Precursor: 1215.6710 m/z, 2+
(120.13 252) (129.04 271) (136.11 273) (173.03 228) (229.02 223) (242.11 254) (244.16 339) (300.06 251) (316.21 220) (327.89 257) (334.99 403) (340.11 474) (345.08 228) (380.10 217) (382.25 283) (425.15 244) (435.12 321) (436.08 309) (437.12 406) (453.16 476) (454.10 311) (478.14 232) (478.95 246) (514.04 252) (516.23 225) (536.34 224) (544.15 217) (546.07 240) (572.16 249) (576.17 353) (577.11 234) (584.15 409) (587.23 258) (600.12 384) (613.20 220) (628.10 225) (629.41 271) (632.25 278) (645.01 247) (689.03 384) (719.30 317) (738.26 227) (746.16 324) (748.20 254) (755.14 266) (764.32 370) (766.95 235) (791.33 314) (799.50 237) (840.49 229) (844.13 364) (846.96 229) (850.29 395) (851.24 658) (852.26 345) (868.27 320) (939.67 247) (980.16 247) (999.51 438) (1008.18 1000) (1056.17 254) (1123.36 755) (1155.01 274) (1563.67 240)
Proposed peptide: QLSSPGANLPLQTPLNVIQNTPK
Confidence in the match: good, 90%
Chemical formula: C107H180N30O34
Precursor mass error: -0.2 ppm
Intensity explained: 29%
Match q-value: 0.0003
Protein's organism: Drosophila melanogaster
Neutral mass: 2429.327 Da
Stretches of unproven order: Q1-L2, P5-N8, P10-T13, P14-N16, V17-I18, Q19-N20, P22-K23
Fragment ions: 1008.18 -> y19^2, 1123.36 -> y10, 851.24 -> b9-17, 850.29 -> b9-18, 852.26 -> b9-17+i, 244.16 -> y2, 868.27 -> b9, 129.04 -> y1-18, 755.14 -> b8, 587.23 -> y5, 242.11 -> b2, 799.50 -> y7, 345.08 -> y3, 738.26 -> b8-17, 613.20 -> a7

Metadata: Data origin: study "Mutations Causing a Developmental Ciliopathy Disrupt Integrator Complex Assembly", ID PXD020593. The study's record names Drosophila melanogaster and Homo sapiens. Conditions of this sample: strain: S2. Enzyme used for proteolysis: trypsin. Run on Orbitrap Fusion. Fragment tolerance: 0.5 m/z.